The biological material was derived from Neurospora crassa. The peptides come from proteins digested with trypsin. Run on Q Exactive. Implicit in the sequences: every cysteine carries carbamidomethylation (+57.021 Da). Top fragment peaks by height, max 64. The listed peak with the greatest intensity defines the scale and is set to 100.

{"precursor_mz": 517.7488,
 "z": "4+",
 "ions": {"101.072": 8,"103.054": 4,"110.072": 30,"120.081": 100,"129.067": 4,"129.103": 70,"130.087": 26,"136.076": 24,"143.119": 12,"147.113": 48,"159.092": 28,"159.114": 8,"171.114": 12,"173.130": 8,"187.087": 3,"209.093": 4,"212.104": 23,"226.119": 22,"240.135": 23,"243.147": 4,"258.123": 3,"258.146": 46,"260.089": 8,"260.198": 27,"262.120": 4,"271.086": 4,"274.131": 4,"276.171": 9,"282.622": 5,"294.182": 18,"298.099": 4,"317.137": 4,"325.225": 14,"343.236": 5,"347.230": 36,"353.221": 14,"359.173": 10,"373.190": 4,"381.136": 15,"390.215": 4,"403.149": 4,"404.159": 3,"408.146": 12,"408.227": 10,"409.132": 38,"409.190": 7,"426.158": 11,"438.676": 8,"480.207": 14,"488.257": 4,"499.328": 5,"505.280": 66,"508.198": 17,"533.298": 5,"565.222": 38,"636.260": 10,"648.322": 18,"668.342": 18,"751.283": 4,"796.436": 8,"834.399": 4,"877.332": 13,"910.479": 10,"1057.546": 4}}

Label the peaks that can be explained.
101.072 a1
110.072 imm(H)
120.081 imm(F)
129.067 internal-GA
129.103 y1-H2O
130.087 y1-NH3
136.076 imm(Y)
147.113 y1
212.104 internal-PN
243.147 internal-NK
260.089 internal-DGS
262.120 internal-FN
271.086 b2-H2O
276.171 y2-H2O
282.622 b5-H2O^2+
294.182 y2
298.099 internal-CH
359.173 internal-PNF
390.215 y3-H2O
408.146 b3-H2O
408.227 y3
409.132 b3-NH3
426.158 b3
488.257 y4-NH3
505.280 y4
508.198 b4-NH3
565.222 b5-NH3
636.260 b6-NH3
668.342 y5
751.283 b7-NH3
796.436 y6
910.479 y7
1057.546 y8

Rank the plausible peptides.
{"QCHVGADGSVFNKYPNFK": "high, 99%"}

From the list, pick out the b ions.
b3.